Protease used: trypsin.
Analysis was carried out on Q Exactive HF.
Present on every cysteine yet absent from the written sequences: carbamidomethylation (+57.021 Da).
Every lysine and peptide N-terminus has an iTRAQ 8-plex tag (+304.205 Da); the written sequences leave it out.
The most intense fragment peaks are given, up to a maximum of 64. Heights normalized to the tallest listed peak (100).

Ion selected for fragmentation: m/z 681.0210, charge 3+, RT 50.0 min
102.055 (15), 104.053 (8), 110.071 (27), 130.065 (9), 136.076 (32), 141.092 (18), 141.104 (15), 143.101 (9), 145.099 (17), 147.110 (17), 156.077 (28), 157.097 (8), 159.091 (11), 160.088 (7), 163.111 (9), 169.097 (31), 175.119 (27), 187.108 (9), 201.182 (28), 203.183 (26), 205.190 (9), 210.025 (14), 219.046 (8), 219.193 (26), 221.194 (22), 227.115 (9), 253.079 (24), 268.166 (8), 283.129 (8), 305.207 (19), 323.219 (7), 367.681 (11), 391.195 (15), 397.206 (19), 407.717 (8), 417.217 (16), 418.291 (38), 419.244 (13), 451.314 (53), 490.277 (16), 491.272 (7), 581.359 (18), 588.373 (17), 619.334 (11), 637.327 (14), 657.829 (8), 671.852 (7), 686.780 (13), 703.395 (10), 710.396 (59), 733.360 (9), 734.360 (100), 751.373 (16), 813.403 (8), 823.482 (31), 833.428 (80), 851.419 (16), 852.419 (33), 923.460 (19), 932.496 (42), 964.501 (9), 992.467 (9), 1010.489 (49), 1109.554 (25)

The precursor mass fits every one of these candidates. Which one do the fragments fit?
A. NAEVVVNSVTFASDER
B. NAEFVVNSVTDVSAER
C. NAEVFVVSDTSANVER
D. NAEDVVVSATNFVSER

Choice D, NAEDVVVSATNFVSER. Matches among the b and y ions: 2 for A, 2 for B, 2 for C and 12 for D.

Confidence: 99%
Annotated peaks: {"734.360": "b4", "833.428": "b5", "1010.489": "y9", "932.496": "b6", "852.419": "y7", "175.119": "y1", "1109.554": "y10", "923.460": "y8", "751.373": "y6", "102.055": "immonium E", "391.195": "y3", "637.327": "y5", "619.334": "b3", "733.360": "y6-H2O"}